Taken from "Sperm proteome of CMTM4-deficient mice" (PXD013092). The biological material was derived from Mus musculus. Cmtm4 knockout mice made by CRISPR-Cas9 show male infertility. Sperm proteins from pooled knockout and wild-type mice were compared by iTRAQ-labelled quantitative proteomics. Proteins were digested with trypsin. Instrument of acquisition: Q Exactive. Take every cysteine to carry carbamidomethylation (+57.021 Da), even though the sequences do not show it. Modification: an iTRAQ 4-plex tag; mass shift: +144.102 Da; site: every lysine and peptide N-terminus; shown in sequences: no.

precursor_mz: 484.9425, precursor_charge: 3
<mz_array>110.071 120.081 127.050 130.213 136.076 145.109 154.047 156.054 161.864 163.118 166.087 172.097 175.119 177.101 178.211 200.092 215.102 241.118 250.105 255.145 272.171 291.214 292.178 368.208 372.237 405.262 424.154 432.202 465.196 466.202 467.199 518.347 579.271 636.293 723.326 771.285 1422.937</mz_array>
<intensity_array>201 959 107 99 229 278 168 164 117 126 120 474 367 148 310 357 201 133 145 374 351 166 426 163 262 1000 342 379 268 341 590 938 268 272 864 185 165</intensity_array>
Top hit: FIILVSGFCPR
Assignment confidence: 99%
Next best: none found
Mods: only the fixed ones; Calculated monoisotopic mass: 1451.8081 Da; Organism: Mus musculus; Measured neutral mass: 1451.806 Da
Labelled peaks: 405.26 b2+, 120.08 F immonium, 518.35 b3+, 723.33 y6+, 292.18 b1+, 432.20 y3+, 255.15 y2-NH3+, 175.12 y1+, 272.17 y2+, 145.11 whole tag, 636.29 y5+, 579.27 y4+